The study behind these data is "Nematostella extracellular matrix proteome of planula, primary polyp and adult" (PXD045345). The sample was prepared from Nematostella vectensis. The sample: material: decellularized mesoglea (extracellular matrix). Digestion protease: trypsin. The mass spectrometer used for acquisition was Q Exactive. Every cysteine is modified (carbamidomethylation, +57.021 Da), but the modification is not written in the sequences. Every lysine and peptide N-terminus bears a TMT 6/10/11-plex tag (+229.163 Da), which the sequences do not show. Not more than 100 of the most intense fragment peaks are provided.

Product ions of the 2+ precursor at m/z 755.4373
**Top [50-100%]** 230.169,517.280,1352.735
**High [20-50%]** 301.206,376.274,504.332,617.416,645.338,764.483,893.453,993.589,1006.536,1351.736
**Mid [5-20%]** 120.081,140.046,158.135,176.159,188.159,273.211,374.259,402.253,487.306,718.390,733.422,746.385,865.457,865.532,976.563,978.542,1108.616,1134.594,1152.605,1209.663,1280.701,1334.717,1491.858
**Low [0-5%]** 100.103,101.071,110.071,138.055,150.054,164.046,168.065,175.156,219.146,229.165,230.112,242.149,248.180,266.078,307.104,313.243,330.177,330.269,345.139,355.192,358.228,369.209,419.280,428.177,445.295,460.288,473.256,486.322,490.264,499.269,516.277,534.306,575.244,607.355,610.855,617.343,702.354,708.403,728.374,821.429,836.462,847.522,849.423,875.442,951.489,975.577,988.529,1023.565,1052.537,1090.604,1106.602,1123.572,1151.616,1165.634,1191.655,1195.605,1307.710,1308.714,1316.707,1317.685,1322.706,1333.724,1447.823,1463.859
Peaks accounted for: 376.274 = y_1 +K, 504.332 = y_2 +Q, 617.416 = y_3 +L, 764.483 = y_4 +F, 865.532 = y_5 +T, 993.589 = y_6 +Q, 1108.616 = y_7 +D, 1209.663 = y_8 +T, 301.206 = b_1 +A, 402.253 = b_2 +T, 517.280 = b_3 +D, 645.338 = b_4 +Q, 746.385 = b_5 +T, 893.453 = b_6 +F, 1006.536 = b_7 +L, 1134.594 = b_8 +Q, 486.322 = y_2-18, 487.306 = y_2-17, 847.522 = y_5-18, 975.577 = y_6-18, 976.563 = y_6-17, 1090.604 = y_7-18, 1191.655 = y_8-18, 499.269 = b_3-18, 728.374 = b_5-18, 875.442 = b_6-18, 988.529 = b_7-18, 273.211 = a_1, 374.259 = a_2, 617.343 = a_4, 718.390 = a_5, 865.457 = a_6, 978.542 = a_7, 1106.602 = a_8, 230.112 = QT internal, 242.149 = LQ internal, 345.139 = TDQ internal, 490.264 = QTFL internal, 101.071 = immonium Q, 120.081 = immonium F, 230.169 = whole tag
Best match: ATDQTFLQK [99%]
Elemental formula: C62[13C]8H114N14[15N]2O20
Mass error: -0.3 ppm
Matched intensity: 67%
Backbone bonds with an ion: 8 of 8
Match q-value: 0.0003
Measured neutral mass: 1508.860 Da
Order not shown by the fragments: none